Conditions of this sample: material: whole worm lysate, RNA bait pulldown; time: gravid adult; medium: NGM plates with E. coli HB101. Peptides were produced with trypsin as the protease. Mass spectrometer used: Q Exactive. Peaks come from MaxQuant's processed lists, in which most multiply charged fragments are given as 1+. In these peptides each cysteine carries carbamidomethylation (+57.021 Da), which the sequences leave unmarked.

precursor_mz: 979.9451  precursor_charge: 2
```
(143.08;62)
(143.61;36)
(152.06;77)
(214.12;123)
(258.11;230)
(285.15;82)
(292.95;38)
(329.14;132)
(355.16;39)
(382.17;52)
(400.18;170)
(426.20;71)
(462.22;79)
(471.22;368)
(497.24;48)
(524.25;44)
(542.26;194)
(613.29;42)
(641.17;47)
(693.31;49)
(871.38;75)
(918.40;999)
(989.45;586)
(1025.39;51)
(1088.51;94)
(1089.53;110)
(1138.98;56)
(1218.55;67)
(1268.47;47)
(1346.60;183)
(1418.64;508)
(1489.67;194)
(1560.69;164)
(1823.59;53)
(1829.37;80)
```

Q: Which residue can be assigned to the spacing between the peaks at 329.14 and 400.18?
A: The match is alanine (A): gap 71.04, residue mass 71.04.

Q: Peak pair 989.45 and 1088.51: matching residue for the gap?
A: The residue mass of valine (V) is 99.07, which matches the gap of 99.06.

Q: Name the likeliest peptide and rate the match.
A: AADAAAAAEEVAPETEGEEK, near certain

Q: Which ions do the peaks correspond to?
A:
m/z 143.08: b2
m/z 214.12: internal AAA
m/z 258.11: b3
m/z 285.15: internal AAAA
m/z 329.14: b4
m/z 382.17: b5-H2O
m/z 400.18: b5
m/z 462.22: y4
m/z 471.22: b6
m/z 524.25: b7-H2O
m/z 542.26: b7
m/z 613.29: b8
m/z 871.38: b10
m/z 918.40: y8
m/z 989.45: y9
m/z 1088.51: y10
m/z 1346.60: y12

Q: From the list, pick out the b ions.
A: b2, b3, b4, b5, b6, b7, b8 and b10.

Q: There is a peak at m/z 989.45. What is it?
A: The peak at m/z 989.45 belongs to y9, i.e. the last 9 residues (APETEGEEK), charge 1+.

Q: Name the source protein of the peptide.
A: RRM domain-containing protein (rbm-34, Q95QL3), residues 90 to 109.

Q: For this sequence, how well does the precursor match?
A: The deviation from the calculated m/z of 979.9449 is +0.2 ppm.